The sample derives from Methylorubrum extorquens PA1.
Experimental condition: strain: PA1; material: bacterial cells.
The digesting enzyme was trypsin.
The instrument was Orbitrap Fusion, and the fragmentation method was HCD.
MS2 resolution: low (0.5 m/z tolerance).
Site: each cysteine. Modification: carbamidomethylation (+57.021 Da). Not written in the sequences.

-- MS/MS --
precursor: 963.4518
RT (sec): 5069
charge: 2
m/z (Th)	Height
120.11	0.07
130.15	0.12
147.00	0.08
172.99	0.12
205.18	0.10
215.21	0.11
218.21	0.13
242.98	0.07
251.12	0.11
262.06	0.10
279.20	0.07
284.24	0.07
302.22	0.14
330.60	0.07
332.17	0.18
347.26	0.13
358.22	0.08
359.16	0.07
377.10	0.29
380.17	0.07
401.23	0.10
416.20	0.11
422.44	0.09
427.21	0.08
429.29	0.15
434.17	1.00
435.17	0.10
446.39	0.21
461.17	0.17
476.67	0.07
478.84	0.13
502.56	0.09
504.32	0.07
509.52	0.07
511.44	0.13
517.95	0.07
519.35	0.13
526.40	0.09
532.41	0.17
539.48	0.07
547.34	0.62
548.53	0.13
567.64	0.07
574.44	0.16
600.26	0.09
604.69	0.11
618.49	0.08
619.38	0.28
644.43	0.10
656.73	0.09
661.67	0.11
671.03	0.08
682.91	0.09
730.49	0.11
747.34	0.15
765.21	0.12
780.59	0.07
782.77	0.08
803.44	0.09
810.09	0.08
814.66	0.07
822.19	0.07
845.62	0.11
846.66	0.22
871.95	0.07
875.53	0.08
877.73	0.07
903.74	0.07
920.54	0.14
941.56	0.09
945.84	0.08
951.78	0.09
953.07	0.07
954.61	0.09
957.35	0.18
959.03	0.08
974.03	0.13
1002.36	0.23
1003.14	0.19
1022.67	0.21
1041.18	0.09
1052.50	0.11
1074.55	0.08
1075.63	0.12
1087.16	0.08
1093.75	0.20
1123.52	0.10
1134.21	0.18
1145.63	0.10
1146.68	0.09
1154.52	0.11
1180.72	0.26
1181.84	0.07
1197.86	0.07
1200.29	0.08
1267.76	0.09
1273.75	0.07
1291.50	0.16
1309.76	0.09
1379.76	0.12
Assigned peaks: {"120.11": "immonium F", "130.15": "y1-NH3+", "147.00": "y1+", "172.99": "b1+", "218.21": "y2+", "302.22": "b2-H2O+", "332.17": "y3+", "377.10": "b3+", "416.20": "b4-H2O+", "434.17": "b4+", "435.17": "b4+ M+1", "461.17": "y4+", "519.35": "a5+", "532.41": "y5+", "547.34": "b5+", "548.53": "b5+ M+1", "600.26": "b6-H2O+", "618.49": "b6+", "619.38": "y6+", "730.49": "y7-NH3+", "747.34": "y7+", "875.53": "y8+", "877.73": "y17++", "954.61": "p-H2O++", "1022.67": "y9+", "1075.63": "y10-H2O+", "1093.75": "y10+", "1180.72": "y11+", "1181.84": "y11+ M+1", "1379.76": "y13+"}
Peptide call: (+43.01)-EFGGLAQSAFQQSAENAK
Certainty: 0.90
Other possibilities: nothing close
Chemical formula: C82H124N24O30
Calculated monoisotopic mass: 1924.8915 Da
Precursor mass error: -1.3 ppm
Backbone bonds with an ion: 16 of 17
Observed mass: 1924.889 Da